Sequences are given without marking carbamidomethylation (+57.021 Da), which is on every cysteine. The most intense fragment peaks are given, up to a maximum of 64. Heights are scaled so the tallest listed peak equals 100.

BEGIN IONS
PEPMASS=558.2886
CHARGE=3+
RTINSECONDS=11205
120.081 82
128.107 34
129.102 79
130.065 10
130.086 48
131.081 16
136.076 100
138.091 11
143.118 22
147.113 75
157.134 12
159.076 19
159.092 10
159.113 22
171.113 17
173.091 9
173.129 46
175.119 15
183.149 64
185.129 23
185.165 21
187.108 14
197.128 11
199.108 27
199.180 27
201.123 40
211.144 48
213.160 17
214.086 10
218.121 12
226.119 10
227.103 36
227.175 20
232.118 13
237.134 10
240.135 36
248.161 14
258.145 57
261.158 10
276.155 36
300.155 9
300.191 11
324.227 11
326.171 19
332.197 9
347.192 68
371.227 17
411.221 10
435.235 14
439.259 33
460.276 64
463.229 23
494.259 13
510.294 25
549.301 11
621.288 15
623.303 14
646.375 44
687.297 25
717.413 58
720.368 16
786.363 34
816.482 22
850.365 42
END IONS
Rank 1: VTPILDAIYEM(ox)YTK - highly likely, 90%
Elemental formula: C77H121N15O24S
Precursor mass error: +0.6 ppm
Share of listed intensity explained: 33%
Residues the ladder does not order: V1-T2, P3-I8, E10-M11
Peak annotations: y1 147.113; y2 248.161; y3 411.221; y5 687.297; y6 850.365; b2 201.123; y1-H2O 129.102; y1-NH3 130.086; y4-CH4SO 494.259; y5-CH4SO 623.303; y6-CH4SO 786.363; a2 173.129; int(LDA) 300.155; int(PIL) 324.227; int(PILDA) 510.294; imm Y 136.076

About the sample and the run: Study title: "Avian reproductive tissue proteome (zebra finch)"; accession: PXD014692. The sample originates from Taeniopygia guttata. The sample: run type: fraction series; extract: RIPA buffer protein extract, SDS-PAGE in-gel tryptic digest. The peptides come from proteins digested with trypsin. Instrument: Q Exactive (fragmentation by HCD).